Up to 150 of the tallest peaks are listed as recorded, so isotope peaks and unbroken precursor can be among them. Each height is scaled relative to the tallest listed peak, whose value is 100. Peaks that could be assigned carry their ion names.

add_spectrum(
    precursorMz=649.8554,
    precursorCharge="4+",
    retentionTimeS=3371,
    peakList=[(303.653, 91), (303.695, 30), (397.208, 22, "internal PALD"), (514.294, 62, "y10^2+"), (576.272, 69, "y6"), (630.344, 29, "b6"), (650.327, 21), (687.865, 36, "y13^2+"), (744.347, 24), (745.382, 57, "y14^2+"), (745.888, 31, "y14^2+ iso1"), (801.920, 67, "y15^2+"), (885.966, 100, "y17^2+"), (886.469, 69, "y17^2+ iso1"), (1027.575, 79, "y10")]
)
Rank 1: EKATSLPVPALDAFEPLLKGTGEGR [90%]
PTMs: none
Explained intensity: 79%
Backbone bonds with an ion: 7 of 24
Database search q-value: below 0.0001
Residues the ladder does not order: E1-L6, P7-V8, P9-A10, A13-E15, P16-K19, G20-R25

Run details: Sample origin: Burkholderia sp. H5.7(2011). Conditions of this sample: strain: SRS-46; genome: SAMN08567954; material: cells; treatment: untreated (no uranium); dose: 0 µM uranium; time: 1 day; medium: 4 M medium with 0.04% yeast extract. The enzyme used for digestion was trypsin. Instrument | Q Exactive.